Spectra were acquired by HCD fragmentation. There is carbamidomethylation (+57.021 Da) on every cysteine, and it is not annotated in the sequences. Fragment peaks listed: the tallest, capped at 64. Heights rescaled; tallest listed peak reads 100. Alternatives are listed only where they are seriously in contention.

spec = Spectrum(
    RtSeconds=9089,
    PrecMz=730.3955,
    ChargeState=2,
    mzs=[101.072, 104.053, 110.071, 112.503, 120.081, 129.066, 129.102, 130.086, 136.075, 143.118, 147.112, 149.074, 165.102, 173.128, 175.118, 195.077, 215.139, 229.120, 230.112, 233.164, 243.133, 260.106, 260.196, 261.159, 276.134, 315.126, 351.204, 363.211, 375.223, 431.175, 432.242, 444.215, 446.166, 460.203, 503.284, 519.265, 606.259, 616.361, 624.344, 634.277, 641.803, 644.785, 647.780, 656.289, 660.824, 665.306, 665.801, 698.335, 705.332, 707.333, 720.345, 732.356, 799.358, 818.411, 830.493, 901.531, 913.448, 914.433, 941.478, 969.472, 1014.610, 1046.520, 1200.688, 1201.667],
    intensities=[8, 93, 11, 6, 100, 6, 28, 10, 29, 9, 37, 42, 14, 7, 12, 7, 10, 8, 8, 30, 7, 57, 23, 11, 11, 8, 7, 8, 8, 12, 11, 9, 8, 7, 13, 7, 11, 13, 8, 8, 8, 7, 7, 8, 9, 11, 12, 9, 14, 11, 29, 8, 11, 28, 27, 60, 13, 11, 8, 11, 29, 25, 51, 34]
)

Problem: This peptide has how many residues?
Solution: 14 residues in total.

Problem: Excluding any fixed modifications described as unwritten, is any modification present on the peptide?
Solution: No.

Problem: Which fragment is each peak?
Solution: 147.112 = y1 +K, 260.196 = y2 +I, 375.223 = y3 +D, 432.242 = y4 +G, 503.284 = y5 +A, 616.361 = y6 +L, 830.493 = y8 +TI, 901.531 = y9 +A, 1014.610 = y10 +I, 1200.688 = y12 +GE, 260.106 = b2 +MQ, 446.166 = b4 +GE, 129.102 = y1-H2O, 130.086 = y1-NH3, 101.072 = imm Q, 104.053 = imm M

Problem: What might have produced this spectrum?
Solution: MQGEIATILAGDIK
Chance of being right: 0.99

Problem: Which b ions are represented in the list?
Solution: b2 and b4.